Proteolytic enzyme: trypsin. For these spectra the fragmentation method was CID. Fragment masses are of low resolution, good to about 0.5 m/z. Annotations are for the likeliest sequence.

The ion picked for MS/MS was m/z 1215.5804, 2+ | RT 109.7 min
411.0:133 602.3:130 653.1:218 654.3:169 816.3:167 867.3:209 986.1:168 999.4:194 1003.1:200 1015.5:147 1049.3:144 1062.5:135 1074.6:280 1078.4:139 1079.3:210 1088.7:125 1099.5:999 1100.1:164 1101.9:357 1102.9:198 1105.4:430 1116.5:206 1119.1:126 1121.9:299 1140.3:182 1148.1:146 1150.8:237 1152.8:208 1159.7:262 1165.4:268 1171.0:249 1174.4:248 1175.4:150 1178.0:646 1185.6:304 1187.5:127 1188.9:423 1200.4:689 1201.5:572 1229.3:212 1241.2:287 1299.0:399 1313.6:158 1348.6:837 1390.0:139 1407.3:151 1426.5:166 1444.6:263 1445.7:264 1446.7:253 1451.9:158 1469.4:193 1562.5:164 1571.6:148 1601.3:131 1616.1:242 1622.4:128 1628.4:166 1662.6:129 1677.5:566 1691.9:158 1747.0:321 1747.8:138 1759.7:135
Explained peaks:
653.1 → y5
867.3 → y7
1200.4 → y10
1313.6 → y11
1444.6 → y12
1101.9 → y19^2+
1116.5 → b11
1229.3 → b12
1562.5 → b15
1426.5 → y12-H2O
1201.5 → y10 isotope
1445.7 → y12 isotope
Proposed sequence: AGVPMEVMGLMLGEFVDDYTVR at M+1
Match probability: 40%
Other contenders: anything else, probability 60%
Precursor neutral mass: 2429.146 Da (M+1 peak)